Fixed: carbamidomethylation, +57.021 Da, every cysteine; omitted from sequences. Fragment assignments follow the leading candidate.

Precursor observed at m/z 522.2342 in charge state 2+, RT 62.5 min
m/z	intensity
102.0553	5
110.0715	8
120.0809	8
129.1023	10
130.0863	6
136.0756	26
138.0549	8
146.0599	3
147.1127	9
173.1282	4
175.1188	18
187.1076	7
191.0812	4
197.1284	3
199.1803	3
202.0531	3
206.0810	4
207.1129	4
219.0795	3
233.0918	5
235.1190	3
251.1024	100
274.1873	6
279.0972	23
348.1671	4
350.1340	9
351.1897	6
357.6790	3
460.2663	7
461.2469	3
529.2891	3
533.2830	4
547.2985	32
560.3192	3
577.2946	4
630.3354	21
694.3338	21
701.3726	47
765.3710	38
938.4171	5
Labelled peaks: 251.1024 (a2) | 701.3726 (y6-CH4SO) | 765.3710 (y6) | 547.2985 (y4) | 136.0756 (immonium Y) | 279.0972 (b2) | 694.3338 (y5) | 630.3354 (y5-CH4SO) | 175.1188 (y1) | 350.1340 (b3) | 460.2663 (y3) | 274.1873 (y2) | 529.2891 (y4-H2O) | 219.0795 (int. AM[+15.9949])
Proposed peptides:
#1 DYAM[+15.9949]SWVR (confident)
PTMs: oxidation on M4; Chemical formula: C46H66N12O14S; Intensity explained: 73%; Backbone bonds with an ion: 6 of 7; Stretches of unproven order: D1-Y2

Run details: Biological source: Homo sapiens. Fragmentation was carried out by HCD.